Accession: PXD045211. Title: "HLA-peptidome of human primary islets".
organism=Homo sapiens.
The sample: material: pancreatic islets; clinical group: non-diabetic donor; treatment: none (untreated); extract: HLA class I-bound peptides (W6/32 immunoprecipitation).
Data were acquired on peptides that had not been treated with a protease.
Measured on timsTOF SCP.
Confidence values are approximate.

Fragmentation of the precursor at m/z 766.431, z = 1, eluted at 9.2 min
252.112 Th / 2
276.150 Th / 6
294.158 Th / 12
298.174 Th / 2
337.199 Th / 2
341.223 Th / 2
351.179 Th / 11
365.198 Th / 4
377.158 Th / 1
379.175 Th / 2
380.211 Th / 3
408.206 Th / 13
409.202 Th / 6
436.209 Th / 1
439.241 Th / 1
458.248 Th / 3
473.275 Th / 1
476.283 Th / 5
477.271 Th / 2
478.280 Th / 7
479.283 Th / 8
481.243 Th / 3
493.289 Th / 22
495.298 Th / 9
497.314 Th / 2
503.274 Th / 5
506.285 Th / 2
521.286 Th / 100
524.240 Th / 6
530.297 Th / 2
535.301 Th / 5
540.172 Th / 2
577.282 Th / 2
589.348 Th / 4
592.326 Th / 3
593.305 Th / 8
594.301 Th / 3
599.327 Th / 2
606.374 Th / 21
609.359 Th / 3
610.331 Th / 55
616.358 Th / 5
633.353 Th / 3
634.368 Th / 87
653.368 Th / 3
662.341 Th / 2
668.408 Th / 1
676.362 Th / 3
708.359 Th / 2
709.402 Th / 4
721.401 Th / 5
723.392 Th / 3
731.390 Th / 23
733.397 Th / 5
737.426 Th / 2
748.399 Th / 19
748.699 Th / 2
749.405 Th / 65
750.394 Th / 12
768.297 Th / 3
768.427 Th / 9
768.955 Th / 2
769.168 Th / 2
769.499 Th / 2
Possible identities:
1. GVHGGLIN - 50%
2. GVHGGILN - 50%
Leucine and isoleucine cannot be told apart here.
Peak annotations (best match):
252.112 Th / 2 int. HGG
276.150 Th / 6 unknown
294.158 Th / 12 b3
298.174 Th / 2 unknown
337.199 Th / 2 unknown
341.223 Th / 2 y3-H2O
351.179 Th / 11 b4
365.198 Th / 4 int. HGGL
377.158 Th / 1 unknown
379.175 Th / 2 unknown
380.211 Th / 3 a5
408.206 Th / 13 b5
409.202 Th / 6 b5+i
436.209 Th / 1 unknown
439.241 Th / 1 unknown
458.248 Th / 3 unknown
473.275 Th / 1 y5
476.283 Th / 5 unknown
477.271 Th / 2 unknown
478.280 Th / 7 unknown
479.283 Th / 8 unknown
481.243 Th / 3 unknown
493.289 Th / 22 a6
495.298 Th / 9 unknown
497.314 Th / 2 unknown
503.274 Th / 5 b6-H2O
506.285 Th / 2 unknown
521.286 Th / 100 b6
524.240 Th / 6 unknown
530.297 Th / 2 unknown
535.301 Th / 5 unknown
540.172 Th / 2 unknown
577.282 Th / 2 unknown
589.348 Th / 4 unknown
592.326 Th / 3 unknown
593.305 Th / 8 y6-NH3
594.301 Th / 3 y6-NH3+i
599.327 Th / 2 unknown
606.374 Th / 21 a7
609.359 Th / 3 unknown
610.331 Th / 55 y6
616.358 Th / 5 b7-H2O
633.353 Th / 3 unknown
634.368 Th / 87 b7
653.368 Th / 3 unknown
662.341 Th / 2 unknown
668.408 Th / 1 unknown
676.362 Th / 3 unknown
708.359 Th / 2 unknown
709.402 Th / 4 y7
721.401 Th / 5 unknown
723.392 Th / 3 unknown
731.390 Th / 23 unknown
733.397 Th / 5 unknown
737.426 Th / 2 unknown
748.399 Th / 19 unknown
748.699 Th / 2 unknown
749.405 Th / 65 p-NH3
750.394 Th / 12 unknown
768.297 Th / 3 unknown
768.427 Th / 9 unknown
768.955 Th / 2 unknown
769.168 Th / 2 unknown
769.499 Th / 2 unknown